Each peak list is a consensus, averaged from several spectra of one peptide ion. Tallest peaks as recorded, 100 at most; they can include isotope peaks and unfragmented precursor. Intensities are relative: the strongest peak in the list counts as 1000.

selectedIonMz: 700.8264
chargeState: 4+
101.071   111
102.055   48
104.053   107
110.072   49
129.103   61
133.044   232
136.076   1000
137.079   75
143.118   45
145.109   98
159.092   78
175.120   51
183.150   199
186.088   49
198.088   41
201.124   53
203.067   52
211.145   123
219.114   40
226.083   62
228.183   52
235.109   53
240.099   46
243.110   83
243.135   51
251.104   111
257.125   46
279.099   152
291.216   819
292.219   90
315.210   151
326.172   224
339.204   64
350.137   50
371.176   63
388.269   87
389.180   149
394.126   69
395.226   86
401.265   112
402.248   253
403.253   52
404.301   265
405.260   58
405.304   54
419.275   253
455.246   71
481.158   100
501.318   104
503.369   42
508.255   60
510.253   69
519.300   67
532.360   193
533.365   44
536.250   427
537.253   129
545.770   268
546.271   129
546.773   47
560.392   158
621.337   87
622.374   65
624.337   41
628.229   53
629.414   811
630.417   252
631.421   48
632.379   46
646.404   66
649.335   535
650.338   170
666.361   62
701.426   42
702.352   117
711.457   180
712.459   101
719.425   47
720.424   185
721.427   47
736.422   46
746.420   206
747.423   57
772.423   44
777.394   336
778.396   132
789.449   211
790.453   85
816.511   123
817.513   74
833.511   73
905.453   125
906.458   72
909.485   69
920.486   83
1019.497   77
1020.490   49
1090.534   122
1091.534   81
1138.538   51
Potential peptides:
#1 [iTRAQ4plex]-EDFLQQNAFSDYDYMC[Carbamidomethyl]PLQK[iTRAQ4plex]: 99%
PTMs: an iTRAQ 4-plex tag on the N-terminus, carbamidomethylation on C16 and an iTRAQ 4-plex tag on K20; Theoretical neutral mass: 2799.2764 Da; Intensity explained: 69%; Protein: V-type proton ATPase catalytic subunit A (vapA, Q76NM6); Order not shown by the fragments: E1-D2, F9-Y14
Peak annotations: Imm-Q at 101.071; Imm-E at 102.055; Imm-M at 104.053; Imm-C(cam) at 133.044; Imm-Y at 136.076; Imm-Y M+1 at 137.079; tag ion at 145.109; int. PL-28 at 183.150; int. NA at 186.088; int. SD at 203.067; int. PL at 211.145; int. AF at 219.114; int. FS at 235.109; int. QN at 243.110; int. DY-28 at 251.104; int. QQ at 257.125; int. DY at 279.099; y1 at 291.216; y1 M+1 at 292.219; y4^2 at 315.210; int. PLQ at 339.204; int. FSD at 350.137; int. QQN at 371.176; b2 at 389.180; int. DYD at 394.126; y5^2 at 395.226; y2-18 at 401.265; y2-17 at 402.248; y2-17 M+1 at 403.253; y2 at 419.275; int. SDYD at 481.158; a3 at 508.255; y3 at 532.360; y3 M+1 at 533.365; b3 at 536.250; b3 M+1 at 537.253; a4 at 621.337; y4 at 629.414; y4 M+1 at 630.417; y4 M+2 at 631.421; b4 at 649.335; b4 M+1 at 650.338; y5-17 at 772.423; b5 at 777.394; b5 M+1 at 778.396; y5 at 789.449; y5 M+1 at 790.453; b6 at 905.453; b6 M+1 at 906.458; y6 at 920.486; b7 at 1019.497; b7 M+1 at 1020.490; b8 at 1090.534; b8 M+1 at 1091.534

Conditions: The origin of the sample is Plasmodium falciparum. Fragmented by HCD.